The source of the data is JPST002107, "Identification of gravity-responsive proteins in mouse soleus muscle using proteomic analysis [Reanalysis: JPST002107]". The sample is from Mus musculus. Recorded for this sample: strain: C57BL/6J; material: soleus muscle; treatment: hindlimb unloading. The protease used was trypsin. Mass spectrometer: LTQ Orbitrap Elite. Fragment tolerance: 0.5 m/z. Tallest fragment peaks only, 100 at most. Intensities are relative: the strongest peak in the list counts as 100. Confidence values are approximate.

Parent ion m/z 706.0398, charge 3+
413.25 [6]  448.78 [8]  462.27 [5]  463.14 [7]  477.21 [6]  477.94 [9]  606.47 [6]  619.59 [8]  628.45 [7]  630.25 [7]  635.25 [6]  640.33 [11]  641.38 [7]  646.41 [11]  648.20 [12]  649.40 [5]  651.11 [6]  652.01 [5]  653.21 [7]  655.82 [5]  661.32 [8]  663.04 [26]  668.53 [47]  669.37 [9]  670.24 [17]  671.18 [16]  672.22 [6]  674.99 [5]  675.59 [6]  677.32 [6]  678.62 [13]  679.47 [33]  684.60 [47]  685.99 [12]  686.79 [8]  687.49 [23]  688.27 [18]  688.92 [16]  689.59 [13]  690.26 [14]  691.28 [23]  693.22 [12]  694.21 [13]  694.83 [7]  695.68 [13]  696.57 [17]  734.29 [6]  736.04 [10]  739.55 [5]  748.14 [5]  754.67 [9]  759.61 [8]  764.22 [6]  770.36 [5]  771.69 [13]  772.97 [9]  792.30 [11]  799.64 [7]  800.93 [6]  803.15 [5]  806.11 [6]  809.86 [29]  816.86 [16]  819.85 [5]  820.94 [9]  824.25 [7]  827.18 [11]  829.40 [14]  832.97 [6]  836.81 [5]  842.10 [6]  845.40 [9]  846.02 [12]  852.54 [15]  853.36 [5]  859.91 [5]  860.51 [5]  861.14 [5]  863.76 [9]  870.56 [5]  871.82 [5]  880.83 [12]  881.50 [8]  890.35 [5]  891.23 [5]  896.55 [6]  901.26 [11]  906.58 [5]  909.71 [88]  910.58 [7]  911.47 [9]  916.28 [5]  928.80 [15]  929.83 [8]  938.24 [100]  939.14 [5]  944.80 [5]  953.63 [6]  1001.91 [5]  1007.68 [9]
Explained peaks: b3 413.25 | y5 646.41 | y16+++ 668.53 | b11++ 679.47 | y6 759.61 | y13++ 816.86 | y14++ 852.54 | y7 896.55 | y15++ 909.71
Peptide matches:
  IK[Carbamidomethyl]NAYEESLDHLETLKR [0.40]
  [Carbamidomethyl]-IKNAYEESLDHLETLKR [0.15]
Measured neutral mass: 2115.098 Da